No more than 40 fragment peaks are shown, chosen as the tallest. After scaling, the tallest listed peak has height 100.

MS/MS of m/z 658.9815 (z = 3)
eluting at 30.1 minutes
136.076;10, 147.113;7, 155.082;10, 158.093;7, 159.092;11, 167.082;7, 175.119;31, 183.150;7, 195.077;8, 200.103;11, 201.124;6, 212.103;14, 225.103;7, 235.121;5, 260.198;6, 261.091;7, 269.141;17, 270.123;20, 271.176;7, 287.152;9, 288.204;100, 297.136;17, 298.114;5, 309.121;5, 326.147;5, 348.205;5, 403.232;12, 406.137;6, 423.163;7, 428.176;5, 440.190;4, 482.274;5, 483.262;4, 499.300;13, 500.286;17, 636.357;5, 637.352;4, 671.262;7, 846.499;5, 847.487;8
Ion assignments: 288.204 (y2), 175.119 (y1), 500.286 (y4), 297.136 (b2-H2O), 212.103 (internal NP), 403.232 (y3), 159.092 (imm. W), 287.152 (a2), 847.487 (y7), 671.262 (b5-H2O), 271.176 (y2-NH3), 261.091 (internal ME), 158.093 (y1-NH3), 326.147 (internal NPN), 348.205 (internal PIH), 428.176 (b3-H2O), 235.121 (internal HP), 298.114 (b2-NH3), 482.274 (y4-H2O), 483.262 (y4-NH3), 637.352 (y5), 440.190 (internal NPNN)
Proposed peptides:
  QWMENPNNNPIHPN(+0.98)LR | fairly high
Calculated mass: 1973.9166 Da
Error: +3.1 ppm
Share of listed intensity explained: 65%
Bonds covered: 6 of 15
Source protein: Aminopeptidase N (ANPEP, P15144)
Organism: Homo sapiens

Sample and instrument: The specimen is from Homo sapiens. Conditions of this sample: material: urinary exosomes. Digestion was done with trypsin. Method used for fragmentation: HCD.